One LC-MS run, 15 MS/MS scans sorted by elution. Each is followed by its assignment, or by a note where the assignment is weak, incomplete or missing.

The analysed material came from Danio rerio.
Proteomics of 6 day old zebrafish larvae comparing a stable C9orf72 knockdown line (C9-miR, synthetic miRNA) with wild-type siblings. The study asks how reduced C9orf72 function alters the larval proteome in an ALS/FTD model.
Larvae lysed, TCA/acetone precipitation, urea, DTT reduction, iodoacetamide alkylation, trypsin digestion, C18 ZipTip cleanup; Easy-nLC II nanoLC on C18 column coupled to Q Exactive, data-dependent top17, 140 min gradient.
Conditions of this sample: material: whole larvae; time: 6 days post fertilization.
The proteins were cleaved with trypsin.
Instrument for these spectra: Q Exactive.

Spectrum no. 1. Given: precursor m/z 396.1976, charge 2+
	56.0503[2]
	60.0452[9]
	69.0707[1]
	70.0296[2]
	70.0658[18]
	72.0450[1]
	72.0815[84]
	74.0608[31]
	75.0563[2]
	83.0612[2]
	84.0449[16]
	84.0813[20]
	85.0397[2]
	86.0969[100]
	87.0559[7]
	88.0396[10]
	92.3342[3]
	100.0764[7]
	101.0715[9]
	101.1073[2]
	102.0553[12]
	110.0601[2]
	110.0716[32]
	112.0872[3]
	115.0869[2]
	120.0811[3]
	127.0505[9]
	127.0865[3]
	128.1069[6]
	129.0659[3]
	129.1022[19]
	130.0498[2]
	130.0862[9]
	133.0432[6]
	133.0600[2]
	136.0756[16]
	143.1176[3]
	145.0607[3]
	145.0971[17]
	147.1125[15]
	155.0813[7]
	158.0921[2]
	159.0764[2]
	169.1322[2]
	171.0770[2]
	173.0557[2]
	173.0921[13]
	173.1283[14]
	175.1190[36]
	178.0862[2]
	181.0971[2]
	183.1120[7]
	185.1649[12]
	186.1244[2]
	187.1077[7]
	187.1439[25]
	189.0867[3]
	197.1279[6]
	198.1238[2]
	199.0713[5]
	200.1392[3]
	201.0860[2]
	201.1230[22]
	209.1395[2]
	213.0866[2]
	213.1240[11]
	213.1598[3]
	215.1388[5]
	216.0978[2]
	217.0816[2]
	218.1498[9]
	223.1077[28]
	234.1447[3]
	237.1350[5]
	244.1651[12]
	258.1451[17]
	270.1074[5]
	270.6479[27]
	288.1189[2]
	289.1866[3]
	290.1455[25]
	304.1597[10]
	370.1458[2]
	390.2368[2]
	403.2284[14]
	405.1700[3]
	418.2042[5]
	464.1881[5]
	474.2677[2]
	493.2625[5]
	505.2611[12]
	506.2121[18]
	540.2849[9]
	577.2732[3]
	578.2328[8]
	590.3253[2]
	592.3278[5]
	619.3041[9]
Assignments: y1 (175.12), y2 (290.15), y3 (405.17), y5 (619.30), b2 (173.09), y1-NH3 (158.09), b2-H2O (155.08), a2 (145.10), imm(T) (74.06), imm(L/I) (86.10), imm(D) (88.04), imm(R-NH3) (112.09)
Candidate: ATITDDR
Assignment confidence: 75%

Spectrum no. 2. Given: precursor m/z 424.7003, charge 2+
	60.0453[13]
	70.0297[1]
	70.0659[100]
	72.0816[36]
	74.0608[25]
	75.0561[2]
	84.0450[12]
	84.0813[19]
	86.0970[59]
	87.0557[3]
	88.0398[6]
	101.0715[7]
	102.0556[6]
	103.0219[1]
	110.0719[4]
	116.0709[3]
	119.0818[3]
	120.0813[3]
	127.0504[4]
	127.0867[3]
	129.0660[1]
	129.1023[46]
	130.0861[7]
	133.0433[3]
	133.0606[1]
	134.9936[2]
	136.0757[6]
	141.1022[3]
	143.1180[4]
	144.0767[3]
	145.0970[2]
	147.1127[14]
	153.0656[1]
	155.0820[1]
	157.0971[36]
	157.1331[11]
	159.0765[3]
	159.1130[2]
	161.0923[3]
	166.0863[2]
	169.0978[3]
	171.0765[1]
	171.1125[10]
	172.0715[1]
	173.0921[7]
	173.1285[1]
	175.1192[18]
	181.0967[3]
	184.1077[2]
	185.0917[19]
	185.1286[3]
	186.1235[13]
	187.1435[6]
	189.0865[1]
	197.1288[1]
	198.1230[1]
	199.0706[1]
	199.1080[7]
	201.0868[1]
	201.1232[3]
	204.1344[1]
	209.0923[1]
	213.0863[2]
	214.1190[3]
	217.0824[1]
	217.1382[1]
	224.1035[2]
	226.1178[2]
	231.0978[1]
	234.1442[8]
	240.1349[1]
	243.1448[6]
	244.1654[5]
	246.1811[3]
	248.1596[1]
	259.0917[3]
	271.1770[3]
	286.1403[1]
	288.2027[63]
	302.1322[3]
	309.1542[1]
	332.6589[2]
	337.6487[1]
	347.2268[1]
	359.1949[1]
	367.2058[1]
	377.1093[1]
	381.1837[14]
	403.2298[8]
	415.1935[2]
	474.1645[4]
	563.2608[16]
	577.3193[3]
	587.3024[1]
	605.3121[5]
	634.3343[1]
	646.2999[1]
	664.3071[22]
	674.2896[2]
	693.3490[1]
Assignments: y1 (175.12), y2 (288.20), y3 (403.23), y4 (563.26), y5 (664.31), y5++ (332.66), y6++ (381.18), b2 (185.09), b3 (286.14), y2-NH3 (271.18), y5-H2O (646.30), a1 (60.05), a2 (157.10), internal-PT-CO (171.11), internal-PT-H2O (181.10), internal-PT (199.11), internal-PTC(+57.02)D (474.16), imm(P) (70.07), imm(T) (74.06), imm(L/I) (86.10), imm(D) (88.04), imm(C(cam)) (133.04)
Candidate: SPTC(+57.02)DIR
Assignment confidence: 90%

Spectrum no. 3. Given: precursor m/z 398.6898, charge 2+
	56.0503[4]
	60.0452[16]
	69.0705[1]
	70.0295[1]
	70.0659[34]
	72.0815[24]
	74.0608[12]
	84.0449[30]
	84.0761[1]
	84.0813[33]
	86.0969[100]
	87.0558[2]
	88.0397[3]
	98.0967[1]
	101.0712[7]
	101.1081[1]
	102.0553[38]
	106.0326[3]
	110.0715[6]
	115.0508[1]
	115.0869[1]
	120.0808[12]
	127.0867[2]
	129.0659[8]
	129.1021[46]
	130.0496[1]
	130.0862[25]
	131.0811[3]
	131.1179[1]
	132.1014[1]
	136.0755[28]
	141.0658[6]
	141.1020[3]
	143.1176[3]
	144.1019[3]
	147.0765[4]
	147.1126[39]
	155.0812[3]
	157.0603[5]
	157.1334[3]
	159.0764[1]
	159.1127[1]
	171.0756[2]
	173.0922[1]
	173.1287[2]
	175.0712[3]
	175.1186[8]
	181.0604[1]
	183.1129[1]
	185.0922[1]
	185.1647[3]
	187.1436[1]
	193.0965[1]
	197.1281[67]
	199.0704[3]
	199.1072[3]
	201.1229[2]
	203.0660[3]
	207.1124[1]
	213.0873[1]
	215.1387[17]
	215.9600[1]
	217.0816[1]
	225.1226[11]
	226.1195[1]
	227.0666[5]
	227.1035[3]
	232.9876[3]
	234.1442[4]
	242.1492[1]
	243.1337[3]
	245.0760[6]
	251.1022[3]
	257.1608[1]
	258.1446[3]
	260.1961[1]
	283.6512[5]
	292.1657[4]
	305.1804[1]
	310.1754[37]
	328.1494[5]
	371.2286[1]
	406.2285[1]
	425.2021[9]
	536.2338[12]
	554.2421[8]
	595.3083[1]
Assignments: none
Candidate: unidentified

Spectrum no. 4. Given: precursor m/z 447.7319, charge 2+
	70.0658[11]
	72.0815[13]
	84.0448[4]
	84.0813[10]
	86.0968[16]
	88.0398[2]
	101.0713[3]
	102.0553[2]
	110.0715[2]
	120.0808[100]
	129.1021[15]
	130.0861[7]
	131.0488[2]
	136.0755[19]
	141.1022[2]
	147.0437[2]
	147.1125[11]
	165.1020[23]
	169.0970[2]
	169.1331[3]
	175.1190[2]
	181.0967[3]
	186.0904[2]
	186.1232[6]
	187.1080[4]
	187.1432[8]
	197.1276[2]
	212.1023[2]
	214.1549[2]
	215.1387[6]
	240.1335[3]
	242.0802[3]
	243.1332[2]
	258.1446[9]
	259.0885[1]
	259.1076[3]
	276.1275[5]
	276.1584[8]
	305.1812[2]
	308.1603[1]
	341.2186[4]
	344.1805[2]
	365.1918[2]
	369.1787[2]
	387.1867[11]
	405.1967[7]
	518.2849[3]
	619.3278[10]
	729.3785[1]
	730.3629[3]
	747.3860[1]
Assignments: y1 (147.11), y2 (276.16), y3 (405.20), y4 (518.28), y5 (619.33), y6 (747.39), y1-H2O (129.10), y1-NH3 (130.09), y2-H2O (258.14), y3-H2O (387.19), y6-H2O (729.38), y6-NH3 (730.36), y6-H2O++ (365.19), b2-NH3 (259.11), internal-TI-CO (187.14), internal-TI-H2O (197.13), internal-TI (215.14), internal-IE (243.13), internal-TIE (344.18), imm(E-H2O) (84.04), imm(K-NH3) (84.08), imm(L/I) (86.10), imm(Q) (101.07), imm(E) (102.06), imm(F) (120.08)
Candidate: FQTIEEK
Assignment confidence: 95%

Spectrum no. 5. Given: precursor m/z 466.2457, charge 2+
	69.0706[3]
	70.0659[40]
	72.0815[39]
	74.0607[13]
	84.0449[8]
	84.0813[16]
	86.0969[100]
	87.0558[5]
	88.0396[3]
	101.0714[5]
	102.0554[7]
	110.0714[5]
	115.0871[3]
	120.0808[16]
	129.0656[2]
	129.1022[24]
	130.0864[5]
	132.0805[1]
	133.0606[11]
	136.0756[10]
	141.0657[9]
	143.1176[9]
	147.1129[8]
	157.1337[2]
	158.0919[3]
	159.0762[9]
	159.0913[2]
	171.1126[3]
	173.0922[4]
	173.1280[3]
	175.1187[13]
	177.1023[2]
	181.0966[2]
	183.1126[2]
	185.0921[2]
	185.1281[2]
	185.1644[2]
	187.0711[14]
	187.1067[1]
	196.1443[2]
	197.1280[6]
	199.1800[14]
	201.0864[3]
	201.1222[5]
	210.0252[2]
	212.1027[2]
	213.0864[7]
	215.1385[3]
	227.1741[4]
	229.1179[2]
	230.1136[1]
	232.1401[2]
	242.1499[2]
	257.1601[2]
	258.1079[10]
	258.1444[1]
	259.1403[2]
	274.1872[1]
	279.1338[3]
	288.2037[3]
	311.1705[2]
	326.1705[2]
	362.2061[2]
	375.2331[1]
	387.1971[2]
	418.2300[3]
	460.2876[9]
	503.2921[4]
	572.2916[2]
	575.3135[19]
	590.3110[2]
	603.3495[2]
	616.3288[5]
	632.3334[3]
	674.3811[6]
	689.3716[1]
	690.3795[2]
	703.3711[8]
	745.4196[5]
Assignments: y1 (175.12), y2 (274.19), y4 (460.29), y5 (575.31), y6 (674.38), y7 (745.42), b2 (187.07), b3 (258.11), y1-NH3 (158.09), y2-NH3 (257.16), a2 (159.08), a3 (230.11), imm(V) (72.08), imm(D) (88.04)
Candidate: ADAVDSVVR
Assignment confidence: 90%
Probably mixed in: LIAEGAVTR (2+, m/z 465.27): b2 (227.17), y3 (375.23), y5 (503.29), y6 (632.33), y7 (703.37)

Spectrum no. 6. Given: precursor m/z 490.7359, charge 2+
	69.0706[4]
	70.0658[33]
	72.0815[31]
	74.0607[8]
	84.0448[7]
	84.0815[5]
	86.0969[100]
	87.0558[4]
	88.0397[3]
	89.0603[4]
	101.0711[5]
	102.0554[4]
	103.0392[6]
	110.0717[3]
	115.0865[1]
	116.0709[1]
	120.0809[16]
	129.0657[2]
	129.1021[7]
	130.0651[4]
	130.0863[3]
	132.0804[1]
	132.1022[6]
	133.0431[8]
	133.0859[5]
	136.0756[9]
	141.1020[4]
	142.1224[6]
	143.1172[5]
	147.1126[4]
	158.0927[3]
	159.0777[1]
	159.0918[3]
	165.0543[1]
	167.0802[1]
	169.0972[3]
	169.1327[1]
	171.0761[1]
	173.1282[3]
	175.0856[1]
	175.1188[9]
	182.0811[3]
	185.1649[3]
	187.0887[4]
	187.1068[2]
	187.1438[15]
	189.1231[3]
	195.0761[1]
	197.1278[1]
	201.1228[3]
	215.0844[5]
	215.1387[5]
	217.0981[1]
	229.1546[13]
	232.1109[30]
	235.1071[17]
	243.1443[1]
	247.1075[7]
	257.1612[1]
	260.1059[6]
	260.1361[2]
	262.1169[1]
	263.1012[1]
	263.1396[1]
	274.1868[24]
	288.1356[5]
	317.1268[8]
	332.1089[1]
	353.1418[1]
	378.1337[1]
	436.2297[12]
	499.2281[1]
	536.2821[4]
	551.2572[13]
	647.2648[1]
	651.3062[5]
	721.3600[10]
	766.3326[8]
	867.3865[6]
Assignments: y1 (175.12), y2 (274.19), y4 (536.28), y5 (651.31), y6 (766.33), y7 (867.39), b2 (215.14), y1-NH3 (158.09), y2-NH3 (257.16), b2-H2O (197.13), a2 (187.14), internal-DF-CO (235.11), internal-DF (263.10), internal-TDD (332.11), imm(V) (72.08), imm(T) (74.06), imm(L/I) (86.10), imm(D) (88.04), imm(F) (120.08)
Candidate: ITDDFDVR
Assignment confidence: 90%

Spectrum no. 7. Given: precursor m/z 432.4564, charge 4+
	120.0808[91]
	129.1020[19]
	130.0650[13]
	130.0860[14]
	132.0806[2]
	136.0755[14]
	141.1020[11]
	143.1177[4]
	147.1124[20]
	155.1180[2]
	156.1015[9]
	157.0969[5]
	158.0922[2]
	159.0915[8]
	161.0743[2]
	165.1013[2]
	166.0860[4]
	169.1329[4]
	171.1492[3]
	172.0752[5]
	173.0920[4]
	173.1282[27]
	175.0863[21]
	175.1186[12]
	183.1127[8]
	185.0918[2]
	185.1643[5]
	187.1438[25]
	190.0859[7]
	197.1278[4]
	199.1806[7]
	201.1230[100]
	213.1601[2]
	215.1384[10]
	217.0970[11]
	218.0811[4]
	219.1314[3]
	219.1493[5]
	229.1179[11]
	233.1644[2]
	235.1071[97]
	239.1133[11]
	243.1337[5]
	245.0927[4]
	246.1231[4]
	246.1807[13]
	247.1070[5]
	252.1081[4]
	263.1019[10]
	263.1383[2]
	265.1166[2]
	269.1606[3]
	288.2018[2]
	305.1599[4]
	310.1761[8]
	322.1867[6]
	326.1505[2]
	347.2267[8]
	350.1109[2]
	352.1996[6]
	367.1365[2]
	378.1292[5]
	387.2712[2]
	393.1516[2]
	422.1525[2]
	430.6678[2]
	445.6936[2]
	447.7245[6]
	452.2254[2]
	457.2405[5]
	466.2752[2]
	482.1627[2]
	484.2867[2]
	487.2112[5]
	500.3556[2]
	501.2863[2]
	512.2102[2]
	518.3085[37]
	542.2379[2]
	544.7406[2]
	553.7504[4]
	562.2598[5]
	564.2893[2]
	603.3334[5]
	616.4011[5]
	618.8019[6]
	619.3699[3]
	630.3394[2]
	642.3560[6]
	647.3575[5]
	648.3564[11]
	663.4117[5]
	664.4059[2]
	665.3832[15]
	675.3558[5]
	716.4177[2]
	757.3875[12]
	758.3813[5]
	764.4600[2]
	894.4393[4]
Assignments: y1 (147.11), y2 (246.18), y3 (347.23), y4 (484.29), y6 (642.36), y7 (757.39), y8 (894.44), y8++ (447.72), y10++ (562.26), y11++ (618.80), b2 (263.10), b3 (378.13), y1-H2O (129.10), y1-NH3 (130.09), y4-H2O (466.28), y10-NH3++ (553.75), b2-H2O (245.09), a2 (235.11), internal-DNH (367.14), internal-DNHD (482.16), imm(F) (120.08)
Candidate: DFDIIDNHDGTHTVK
Assignment confidence: 99%

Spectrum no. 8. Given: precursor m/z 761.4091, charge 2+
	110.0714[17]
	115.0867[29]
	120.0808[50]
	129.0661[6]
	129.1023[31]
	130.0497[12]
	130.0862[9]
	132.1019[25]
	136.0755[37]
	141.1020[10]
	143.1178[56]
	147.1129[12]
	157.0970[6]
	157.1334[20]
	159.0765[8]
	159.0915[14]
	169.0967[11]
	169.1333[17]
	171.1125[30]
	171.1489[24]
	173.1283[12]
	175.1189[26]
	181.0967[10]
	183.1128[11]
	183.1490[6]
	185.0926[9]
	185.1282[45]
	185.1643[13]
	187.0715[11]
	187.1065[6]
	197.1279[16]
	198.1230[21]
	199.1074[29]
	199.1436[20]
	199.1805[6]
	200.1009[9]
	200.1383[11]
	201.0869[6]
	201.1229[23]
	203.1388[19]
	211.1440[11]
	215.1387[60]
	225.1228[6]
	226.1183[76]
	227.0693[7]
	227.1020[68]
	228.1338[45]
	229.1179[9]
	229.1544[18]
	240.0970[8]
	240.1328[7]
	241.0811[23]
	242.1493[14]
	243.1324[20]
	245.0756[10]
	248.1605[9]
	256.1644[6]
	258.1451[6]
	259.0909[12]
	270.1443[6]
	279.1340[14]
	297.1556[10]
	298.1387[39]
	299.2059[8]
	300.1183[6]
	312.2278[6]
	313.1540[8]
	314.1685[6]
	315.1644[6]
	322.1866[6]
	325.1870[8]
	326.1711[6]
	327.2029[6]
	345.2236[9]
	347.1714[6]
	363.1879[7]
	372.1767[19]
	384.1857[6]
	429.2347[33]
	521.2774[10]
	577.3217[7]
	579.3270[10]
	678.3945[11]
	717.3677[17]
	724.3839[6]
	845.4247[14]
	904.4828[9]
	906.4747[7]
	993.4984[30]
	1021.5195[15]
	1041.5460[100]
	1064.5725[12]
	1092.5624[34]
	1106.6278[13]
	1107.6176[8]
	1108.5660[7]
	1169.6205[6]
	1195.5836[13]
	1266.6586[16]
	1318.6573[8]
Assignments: y1 (175.12), y3 (345.22), y6 (717.37), y7 (845.42), y9 (1041.55), y9++ (521.28), y11 (1266.66), b2 (185.13), b3 (256.16), a2 (157.13), imm(W) (159.09)
Candidate: LAAPQPVQGWEGIR
Assignment confidence: 99%

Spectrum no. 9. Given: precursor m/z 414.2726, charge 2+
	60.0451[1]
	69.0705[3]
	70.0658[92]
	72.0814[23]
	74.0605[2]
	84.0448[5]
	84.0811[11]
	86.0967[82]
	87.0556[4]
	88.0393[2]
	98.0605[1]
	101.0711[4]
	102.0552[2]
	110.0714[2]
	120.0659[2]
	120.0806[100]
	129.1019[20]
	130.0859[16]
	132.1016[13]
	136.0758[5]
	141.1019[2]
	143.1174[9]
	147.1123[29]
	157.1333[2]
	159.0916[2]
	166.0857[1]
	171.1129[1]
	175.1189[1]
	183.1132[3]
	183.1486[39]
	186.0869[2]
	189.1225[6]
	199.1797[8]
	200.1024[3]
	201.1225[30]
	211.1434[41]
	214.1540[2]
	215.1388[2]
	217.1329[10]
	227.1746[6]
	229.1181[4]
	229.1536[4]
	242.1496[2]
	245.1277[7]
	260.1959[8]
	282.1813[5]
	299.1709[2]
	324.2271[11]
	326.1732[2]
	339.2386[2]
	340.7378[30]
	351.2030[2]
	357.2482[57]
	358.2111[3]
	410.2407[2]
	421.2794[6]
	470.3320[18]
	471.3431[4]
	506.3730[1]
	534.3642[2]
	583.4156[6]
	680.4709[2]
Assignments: y1 (147.11), y2 (260.20), y3 (357.25), y4 (470.33), y5 (583.42), y6 (680.47), y6++ (340.74), b2 (245.13), b3 (358.21), y1-H2O (129.10), y1-NH3 (130.09), y3-H2O (339.24), a2 (217.13), internal-PI-CO (183.15), internal-II-CO (199.18), internal-PI (211.14), internal-II (227.17), internal-PII (324.23), internal-PIIP (421.28), internal-PIIPL (534.36), imm(P) (70.07), imm(K-NH3) (84.08), imm(L/I) (86.10), imm(F) (120.08)
Candidate: FPIIPLK
Assignment confidence: 95%

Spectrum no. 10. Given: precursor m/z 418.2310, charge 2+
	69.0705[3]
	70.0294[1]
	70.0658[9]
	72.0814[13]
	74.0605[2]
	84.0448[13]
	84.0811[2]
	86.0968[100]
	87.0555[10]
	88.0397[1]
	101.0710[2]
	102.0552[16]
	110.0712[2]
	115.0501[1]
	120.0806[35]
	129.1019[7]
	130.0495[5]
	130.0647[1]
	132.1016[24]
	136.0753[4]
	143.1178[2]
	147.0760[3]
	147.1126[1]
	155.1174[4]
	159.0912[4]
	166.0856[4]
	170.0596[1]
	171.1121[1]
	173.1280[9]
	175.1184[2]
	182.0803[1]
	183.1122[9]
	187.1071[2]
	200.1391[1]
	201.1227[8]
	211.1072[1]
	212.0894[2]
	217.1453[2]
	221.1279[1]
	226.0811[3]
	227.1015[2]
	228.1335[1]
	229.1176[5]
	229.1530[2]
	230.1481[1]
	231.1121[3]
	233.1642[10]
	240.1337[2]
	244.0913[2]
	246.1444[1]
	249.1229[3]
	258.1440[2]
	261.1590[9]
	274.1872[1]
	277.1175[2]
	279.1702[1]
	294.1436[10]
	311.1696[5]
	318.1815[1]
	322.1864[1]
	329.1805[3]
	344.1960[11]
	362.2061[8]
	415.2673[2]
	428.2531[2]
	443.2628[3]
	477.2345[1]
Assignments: none
Candidate: no peptide assigned

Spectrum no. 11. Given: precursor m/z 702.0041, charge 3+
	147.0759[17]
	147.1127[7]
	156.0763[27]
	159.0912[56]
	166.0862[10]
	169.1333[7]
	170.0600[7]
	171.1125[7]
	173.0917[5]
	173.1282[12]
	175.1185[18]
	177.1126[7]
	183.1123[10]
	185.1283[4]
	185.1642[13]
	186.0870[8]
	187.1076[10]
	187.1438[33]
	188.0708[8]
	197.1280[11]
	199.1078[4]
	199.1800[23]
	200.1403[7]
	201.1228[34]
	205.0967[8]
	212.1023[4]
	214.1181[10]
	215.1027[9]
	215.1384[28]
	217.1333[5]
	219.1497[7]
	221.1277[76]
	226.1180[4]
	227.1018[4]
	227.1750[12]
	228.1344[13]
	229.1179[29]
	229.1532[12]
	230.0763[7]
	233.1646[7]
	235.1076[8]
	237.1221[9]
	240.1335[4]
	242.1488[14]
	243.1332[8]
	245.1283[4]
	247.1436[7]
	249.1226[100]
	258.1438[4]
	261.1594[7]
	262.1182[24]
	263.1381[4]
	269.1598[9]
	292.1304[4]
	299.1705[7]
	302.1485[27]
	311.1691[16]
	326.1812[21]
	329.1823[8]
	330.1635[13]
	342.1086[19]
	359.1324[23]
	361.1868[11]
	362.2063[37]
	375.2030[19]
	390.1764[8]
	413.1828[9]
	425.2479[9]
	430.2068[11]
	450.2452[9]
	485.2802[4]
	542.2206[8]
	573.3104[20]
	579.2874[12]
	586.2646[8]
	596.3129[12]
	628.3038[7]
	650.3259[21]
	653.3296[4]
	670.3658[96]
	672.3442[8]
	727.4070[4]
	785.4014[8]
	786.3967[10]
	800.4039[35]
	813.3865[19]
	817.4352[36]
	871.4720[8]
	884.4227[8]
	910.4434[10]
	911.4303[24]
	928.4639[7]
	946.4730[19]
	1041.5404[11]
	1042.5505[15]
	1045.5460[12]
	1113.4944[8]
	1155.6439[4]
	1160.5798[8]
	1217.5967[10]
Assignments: y1 (175.12), y3 (450.25), y4 (579.29), y5 (650.33), y6 (813.39), y7 (884.42), y9 (1113.49), b2 (215.14), b3 (330.16), b2-H2O (197.13), a2 (187.14)
Candidate: TLDLSGQLYDNAYAEFQR
Assignment confidence: 90%

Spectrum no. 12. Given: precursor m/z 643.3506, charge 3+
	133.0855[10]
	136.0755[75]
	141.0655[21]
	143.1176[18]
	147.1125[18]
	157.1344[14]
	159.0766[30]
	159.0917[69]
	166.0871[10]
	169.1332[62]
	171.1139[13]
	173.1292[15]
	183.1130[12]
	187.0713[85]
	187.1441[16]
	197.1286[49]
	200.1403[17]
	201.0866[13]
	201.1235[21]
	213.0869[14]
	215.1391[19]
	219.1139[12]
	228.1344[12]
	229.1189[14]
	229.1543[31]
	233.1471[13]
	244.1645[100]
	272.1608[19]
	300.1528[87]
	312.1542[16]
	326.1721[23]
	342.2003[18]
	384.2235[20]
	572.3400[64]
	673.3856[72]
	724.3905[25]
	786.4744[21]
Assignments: y1 (147.11), y2 (244.16), y6 (572.34), y7 (673.39), y8 (786.47), b2 (187.07), b3 (300.15), b7 (724.39), y4-H2O (384.22), a2 (159.08), a3 (272.16), internal-GL-CO (143.12), internal-PV-CO (169.13), internal-GL (171.11), internal-IT-CO (187.14), internal-PV (197.13), internal-AE (201.09), internal-LD-CO (201.12), internal-DP (213.09), internal-IT (215.14), internal-FA (219.11), internal-GLG (228.13), internal-LD (229.12), internal-DPV (312.15), internal-LDP (326.17), internal-LLD (342.20)
Candidate: GELLDPVFAEAITGLGTPK
Assignment confidence: 90%

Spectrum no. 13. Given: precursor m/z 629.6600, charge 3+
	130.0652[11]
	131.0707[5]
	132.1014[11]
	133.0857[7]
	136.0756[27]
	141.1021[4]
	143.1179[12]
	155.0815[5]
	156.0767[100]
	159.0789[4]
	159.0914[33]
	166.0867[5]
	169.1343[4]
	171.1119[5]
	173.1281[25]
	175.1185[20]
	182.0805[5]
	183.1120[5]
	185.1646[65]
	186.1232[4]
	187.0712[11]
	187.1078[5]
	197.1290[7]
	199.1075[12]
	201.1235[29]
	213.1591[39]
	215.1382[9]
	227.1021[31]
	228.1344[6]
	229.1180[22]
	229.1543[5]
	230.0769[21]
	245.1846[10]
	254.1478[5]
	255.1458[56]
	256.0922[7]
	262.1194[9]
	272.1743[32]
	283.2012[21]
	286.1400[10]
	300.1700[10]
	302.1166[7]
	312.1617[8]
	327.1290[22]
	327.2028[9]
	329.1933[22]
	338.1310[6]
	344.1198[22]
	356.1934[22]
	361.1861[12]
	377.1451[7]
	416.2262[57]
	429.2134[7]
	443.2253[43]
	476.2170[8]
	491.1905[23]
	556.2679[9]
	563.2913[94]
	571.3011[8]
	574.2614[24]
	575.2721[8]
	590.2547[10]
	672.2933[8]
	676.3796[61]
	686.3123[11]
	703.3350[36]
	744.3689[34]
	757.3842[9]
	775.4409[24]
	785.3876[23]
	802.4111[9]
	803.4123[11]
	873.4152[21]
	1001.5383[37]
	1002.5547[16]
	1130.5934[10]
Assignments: y1 (175.12), y2 (272.17), y3 (329.19), y4 (416.23), y5 (563.29), y6 (676.38), y7 (775.44), y9 (1001.54), y10 (1130.59), b2 (187.07), b7 (757.38), y2-NH3 (255.15), y3-NH3 (312.16), b4-H2O (327.13), a2 (159.08), internal-WLE (429.21), imm(W) (159.09)
Candidate: ADGTIWLEPEVLFSGPR
Assignment confidence: 99%

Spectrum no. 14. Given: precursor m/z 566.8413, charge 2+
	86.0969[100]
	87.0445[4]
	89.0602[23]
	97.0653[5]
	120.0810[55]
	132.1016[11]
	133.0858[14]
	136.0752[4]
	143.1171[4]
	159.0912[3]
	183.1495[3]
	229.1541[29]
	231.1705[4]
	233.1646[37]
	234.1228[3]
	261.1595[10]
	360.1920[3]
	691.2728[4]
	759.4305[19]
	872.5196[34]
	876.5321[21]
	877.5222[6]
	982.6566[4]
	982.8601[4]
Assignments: none
Candidate: no reliable match

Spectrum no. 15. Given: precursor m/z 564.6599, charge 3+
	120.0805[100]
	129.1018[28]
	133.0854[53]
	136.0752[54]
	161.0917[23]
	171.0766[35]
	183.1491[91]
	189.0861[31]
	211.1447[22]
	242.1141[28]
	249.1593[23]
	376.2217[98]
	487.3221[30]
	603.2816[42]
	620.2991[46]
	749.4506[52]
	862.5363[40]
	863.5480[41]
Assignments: y4 (487.32), y6 (749.45), y7 (862.54), b2 (189.09), b6 (620.30), y1-H2O (129.10), b2-H2O (171.08), b3-H2O (242.11), a2 (161.09), internal-PI-CO (183.15), internal-PI (211.14), internal-IYV (376.22), imm(F) (120.08), imm(Y) (136.08)
Candidate: TSAVFNPIIYVLLNK
Assignment confidence: 90%